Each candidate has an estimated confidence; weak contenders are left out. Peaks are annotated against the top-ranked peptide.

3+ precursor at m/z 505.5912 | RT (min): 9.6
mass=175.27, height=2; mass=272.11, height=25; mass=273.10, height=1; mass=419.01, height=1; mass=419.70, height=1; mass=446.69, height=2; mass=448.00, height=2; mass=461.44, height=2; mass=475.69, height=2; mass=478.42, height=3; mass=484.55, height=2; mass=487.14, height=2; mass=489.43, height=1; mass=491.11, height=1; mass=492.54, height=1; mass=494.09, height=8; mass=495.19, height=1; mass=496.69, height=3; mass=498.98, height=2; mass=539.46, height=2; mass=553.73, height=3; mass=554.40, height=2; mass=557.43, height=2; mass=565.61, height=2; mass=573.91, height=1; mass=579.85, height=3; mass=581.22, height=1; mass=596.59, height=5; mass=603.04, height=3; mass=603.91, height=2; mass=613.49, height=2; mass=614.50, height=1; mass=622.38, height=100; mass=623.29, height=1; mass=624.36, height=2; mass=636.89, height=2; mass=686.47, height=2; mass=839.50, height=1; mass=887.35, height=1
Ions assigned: y2 272.11, b10++ 622.38, b10-H2O++ 613.49
Leading candidate: RQEEKTDQIDPR (confidence 0.90)
Mods: none
Elemental formula: C61H103N21O24
Precursor mass error: +2.2 ppm
Bonds covered: 1 of 11
Source protein: Nucleic acid-binding protein (C8U37_101108, A0A2T5IR17)
Location: 178-189
Taxon: Trichococcus patagoniensis
Order not shown by the fragments: R1-D10, P11-R12

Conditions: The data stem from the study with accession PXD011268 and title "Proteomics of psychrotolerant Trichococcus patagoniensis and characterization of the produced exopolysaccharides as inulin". The sample analysed here came from Trichococcus patagoniensis. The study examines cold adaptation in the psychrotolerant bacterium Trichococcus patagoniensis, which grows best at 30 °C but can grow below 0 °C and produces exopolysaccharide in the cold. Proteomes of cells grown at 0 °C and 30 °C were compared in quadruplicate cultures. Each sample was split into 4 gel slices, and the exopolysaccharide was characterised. Cells lysed by French press; 40 µg protein run briefly on SDS gel, Coomassie stained, reduced and carbamidomethylated, cut into 4 slices, in-gel trypsin digestion; nanoLC–LTQ-Orbitrap XL MS/MS. The sample: strain: DSM 18806T; material: cells; treatment: growth at 30 °C; extract: French press lysate, in-gel tryptic digest; fraction: gel slice c. Protease for the digest: trypsin. MS/MS fragmentation: CID. MS2 resolution: low (0.5 m/z tolerance).